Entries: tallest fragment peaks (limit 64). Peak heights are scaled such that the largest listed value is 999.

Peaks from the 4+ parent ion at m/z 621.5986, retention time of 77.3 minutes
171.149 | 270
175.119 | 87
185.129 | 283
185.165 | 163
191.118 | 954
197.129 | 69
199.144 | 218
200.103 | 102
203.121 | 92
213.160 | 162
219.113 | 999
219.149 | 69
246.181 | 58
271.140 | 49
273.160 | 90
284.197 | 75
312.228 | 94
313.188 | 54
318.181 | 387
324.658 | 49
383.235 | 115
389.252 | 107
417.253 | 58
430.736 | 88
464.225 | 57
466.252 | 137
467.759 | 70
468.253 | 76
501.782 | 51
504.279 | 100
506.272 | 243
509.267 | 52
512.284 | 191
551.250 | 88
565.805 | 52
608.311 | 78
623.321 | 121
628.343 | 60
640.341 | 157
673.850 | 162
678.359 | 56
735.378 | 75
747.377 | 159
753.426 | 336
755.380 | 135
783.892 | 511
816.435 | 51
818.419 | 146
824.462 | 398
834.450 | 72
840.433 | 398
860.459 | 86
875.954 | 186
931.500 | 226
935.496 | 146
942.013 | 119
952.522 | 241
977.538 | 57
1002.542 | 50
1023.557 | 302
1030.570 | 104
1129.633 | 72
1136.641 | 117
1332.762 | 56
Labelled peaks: y2 +VK (246.181); y4 +EH (512.284); y5 +Q (640.341); y6 +L (753.426); y7 +A (824.462); y8 +Q (952.522); y9 +A (1023.557); y10 +L (1136.641); y12 +PV (1332.762); y18(2+) (942.013); y18(3+) (628.343); y19(2+) +A (977.538); b2 +AF (219.113); b3 +V (318.181); b4 +V (417.253); y5-NH3 (623.321); y8-NH3 (935.496); y8-H2O(2+) (467.759); y8-NH3(2+) (468.253); a2 (191.118); a4 (389.252); int(VV-CO) (171.149); int(LA) (185.129); int(VL-CO) (185.165); int(PV) (197.129); int(VV) (199.144); int(AQ) (200.103); int(VL) (213.160); int(AQA) (271.140); int(VLA) (284.197); int(VVL) (312.228); int(LAQ) (313.188); int(PGHTA) (464.225)
Match: AFVVLAPGHTASPVLAQALQEHVK
Confidence in the match: very strong, 99%
Molecular formula: C114H183N31O31
Cleavages seen: 14 of 23
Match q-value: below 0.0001
From protein: AMP-binding protein (MXAN_0949, Q1DDR3)
Species: Myxococcus xanthus
Order taken from the database: A1-F2, P7-S12, P13-V14, E21-H22, V23-K24

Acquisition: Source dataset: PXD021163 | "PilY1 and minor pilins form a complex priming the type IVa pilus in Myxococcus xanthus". Organism: Myxococcus xanthus DK 1622. Experimental condition: strain: DK1622 derivative. Enzyme: trypsin. MS used: Q Exactive.